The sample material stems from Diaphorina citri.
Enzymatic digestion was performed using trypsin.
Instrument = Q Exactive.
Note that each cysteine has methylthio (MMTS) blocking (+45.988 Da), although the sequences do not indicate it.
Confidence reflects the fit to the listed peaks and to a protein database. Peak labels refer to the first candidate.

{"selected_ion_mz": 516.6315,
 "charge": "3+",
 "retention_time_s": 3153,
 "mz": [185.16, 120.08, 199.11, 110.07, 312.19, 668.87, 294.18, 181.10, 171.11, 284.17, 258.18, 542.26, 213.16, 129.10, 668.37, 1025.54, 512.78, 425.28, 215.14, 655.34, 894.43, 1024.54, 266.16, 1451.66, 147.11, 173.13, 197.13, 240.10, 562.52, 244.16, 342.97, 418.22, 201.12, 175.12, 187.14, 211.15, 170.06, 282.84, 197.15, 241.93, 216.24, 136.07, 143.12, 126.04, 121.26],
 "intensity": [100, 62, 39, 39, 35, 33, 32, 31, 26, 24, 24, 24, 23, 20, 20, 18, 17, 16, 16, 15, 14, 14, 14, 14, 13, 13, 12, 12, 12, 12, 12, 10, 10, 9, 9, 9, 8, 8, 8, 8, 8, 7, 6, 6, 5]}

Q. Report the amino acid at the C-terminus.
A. Lysine, K.

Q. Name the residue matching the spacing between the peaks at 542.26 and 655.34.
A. The gap is 113.08, which matches leucine or isoleucine (L/I), residue mass 113.08.

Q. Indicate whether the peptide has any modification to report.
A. No reportable modification.

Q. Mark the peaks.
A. 147.11 -> y_1; 284.17 -> y_2; 542.26 -> y_4; 655.34 -> y_5; 1024.54 -> y_8; 512.78 -> y_8 2+; 668.37 -> y_11 2+; 213.16 -> b_2; 129.10 -> y_1-H2O; 266.16 -> y_2-H2O; 894.43 -> y_7-NH3; 185.16 -> a_2; 294.18 -> internal-LPT-H2O; 312.19 -> internal-LPT; 425.28 -> internal-LPTI; 110.07 -> Imm-H; 1025.54 -> y_8 isotope

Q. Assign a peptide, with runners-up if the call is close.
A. VLPTILQQIEEHK
Confidence: very high, 99%

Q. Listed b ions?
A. b2.

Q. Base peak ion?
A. m/z: 185.16 | Ion: a_2 | Description: the first 2 residues (VL), charge 1+, minus CO